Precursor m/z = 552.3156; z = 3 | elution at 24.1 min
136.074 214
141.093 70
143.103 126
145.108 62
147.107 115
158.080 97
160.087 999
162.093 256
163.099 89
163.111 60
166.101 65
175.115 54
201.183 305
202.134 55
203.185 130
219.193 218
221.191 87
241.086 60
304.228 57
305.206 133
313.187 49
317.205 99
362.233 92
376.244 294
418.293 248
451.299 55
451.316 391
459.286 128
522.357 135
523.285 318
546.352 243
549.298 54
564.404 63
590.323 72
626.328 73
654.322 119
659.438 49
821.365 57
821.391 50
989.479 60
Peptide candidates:
1. [iTRAQ8plex]-LQLSEEEAK[iTRAQ8plex], probability 0.99
Intensity explained: 18%; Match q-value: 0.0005; From protein: Unconventional myosin-Va (Myo5a, Q99104); Location: 971-979; Measured neutral mass: 1653.925 Da; Residues the ladder does not order: S4-E7
Identified fragments:
136.074 214 n/a
141.093 70 n/a
143.103 126 n/a
145.108 62 n/a
147.107 115 n/a
158.080 97 n/a
160.087 999 n/a
162.093 256 n/a
163.099 89 n/a
163.111 60 n/a
166.101 65 n/a
175.115 54 n/a
201.183 305 n/a
202.134 55 n/a
203.185 130 n/a
219.193 218 n/a
221.191 87 n/a
241.086 60 n/a
304.228 57 n/a
305.206 133 n/a
313.187 49 n/a
317.205 99 n/a
362.233 92 n/a
376.244 294 n/a
418.293 248 b1
451.299 55 n/a
451.316 391 y1
459.286 128 n/a
522.357 135 y2
523.285 318 n/a
546.352 243 b2
549.298 54 n/a
564.404 63 n/a
590.323 72 n/a
626.328 73 n/a
654.322 119 n/a
659.438 49 b3
821.365 57 n/a
821.391 50 n/a
989.479 60 n/a

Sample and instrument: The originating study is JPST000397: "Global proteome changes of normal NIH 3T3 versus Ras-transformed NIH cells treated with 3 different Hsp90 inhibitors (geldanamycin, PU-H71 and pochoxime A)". Source organism: Mus musculus. An isogenic pair of normal and Ras-transformed NIH-3T3 mouse fibroblasts was used to test how three chemically different Hsp90 inhibitors (geldanamycin, PU-H71, pochoxime A) change the proteome, and whether transformed cells are more sensitive. Cells were treated at IC25 doses or with DMSO for 24 h, and the eight conditions were multiplexed with iTRAQ 8-plex in three biological experiments, each fractionated before LC-MS/MS. The digesting enzyme was trypsin. The measurements were made on TripleTOF 5600.